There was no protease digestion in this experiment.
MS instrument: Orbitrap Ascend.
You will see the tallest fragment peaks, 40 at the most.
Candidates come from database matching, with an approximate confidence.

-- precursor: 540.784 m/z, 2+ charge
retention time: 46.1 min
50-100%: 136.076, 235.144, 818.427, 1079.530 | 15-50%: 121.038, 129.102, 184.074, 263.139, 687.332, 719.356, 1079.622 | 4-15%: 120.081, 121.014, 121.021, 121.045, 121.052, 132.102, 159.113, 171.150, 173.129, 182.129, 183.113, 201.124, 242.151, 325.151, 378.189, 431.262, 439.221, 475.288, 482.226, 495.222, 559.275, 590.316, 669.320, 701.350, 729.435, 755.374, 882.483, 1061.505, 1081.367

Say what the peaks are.
132.102 → y1
475.288 → y4
590.316 → y5
719.356 → y6
818.427 → y7
263.139 → b2
242.151 → y2-H2O
701.350 → y6-H2O
235.144 → a2
136.076 → immonium Y

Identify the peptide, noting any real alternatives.
YVVEDSKQL
Match probability: 99%

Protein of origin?
Trafficking protein particle complex subunit 8 (TRAPPC8, Q9Y2L5), residues 1247 to 1255.

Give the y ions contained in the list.
y1, y4, y5, y6 and y7.

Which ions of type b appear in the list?
b2.